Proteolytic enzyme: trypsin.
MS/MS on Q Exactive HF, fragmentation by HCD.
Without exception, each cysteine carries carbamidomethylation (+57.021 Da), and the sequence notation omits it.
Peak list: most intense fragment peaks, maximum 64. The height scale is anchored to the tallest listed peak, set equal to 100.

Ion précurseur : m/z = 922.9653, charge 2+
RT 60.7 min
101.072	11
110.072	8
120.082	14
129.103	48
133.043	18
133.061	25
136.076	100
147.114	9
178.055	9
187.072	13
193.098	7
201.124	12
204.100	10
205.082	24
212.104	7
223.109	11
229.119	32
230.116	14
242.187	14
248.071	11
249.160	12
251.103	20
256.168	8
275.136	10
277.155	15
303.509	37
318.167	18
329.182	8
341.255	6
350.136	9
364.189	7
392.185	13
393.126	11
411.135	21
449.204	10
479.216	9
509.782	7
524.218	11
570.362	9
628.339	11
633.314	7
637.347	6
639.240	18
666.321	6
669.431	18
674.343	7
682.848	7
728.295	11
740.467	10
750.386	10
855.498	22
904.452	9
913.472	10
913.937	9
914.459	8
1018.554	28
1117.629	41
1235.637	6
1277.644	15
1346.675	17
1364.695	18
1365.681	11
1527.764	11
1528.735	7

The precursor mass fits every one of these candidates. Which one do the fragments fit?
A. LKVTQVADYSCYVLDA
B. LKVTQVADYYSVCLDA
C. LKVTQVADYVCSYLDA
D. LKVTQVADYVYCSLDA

Option C. b and y ions with a match: 12 for A, 11 for B, 16 for C and 13 for D.

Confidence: 99%
Assignments:
m/z 101.072: immonium Q
m/z 133.043: immonium C(cam)
m/z 136.076: immonium Y
m/z 187.072: y2-H2O+
m/z 201.124: VT internal
m/z 205.082: y2+
m/z 212.104: TQ-H2O internal
m/z 223.109: SY-CO internal
m/z 229.119: LD internal
m/z 230.116: TQ internal
m/z 242.187: b2+
m/z 248.071: CS internal
m/z 249.160: YL-CO internal
m/z 251.103: SY internal
m/z 277.155: YL internal
m/z 318.167: y3+
m/z 329.182: VTQ internal
m/z 341.255: b3+
m/z 350.136: ADY internal
m/z 364.189: SYL internal
m/z 392.185: YLD internal
m/z 393.126: CSY-H2O internal
m/z 411.135: CSY internal
m/z 449.204: VADY internal
m/z 479.216: SYLD internal
m/z 509.782: b9++
m/z 524.218: CSYL internal
m/z 570.362: b5+
m/z 669.431: b6+
m/z 674.343: b12-NH3++
m/z 682.848: b12++
m/z 728.295: y6+
m/z 740.467: b7+
m/z 855.498: b8+
m/z 914.459: precursor-NH3++
m/z 1018.554: b9+
m/z 1117.629: b10+
m/z 1277.644: b11+
m/z 1346.675: b12-H2O+
m/z 1364.695: b12+
m/z 1527.764: b13+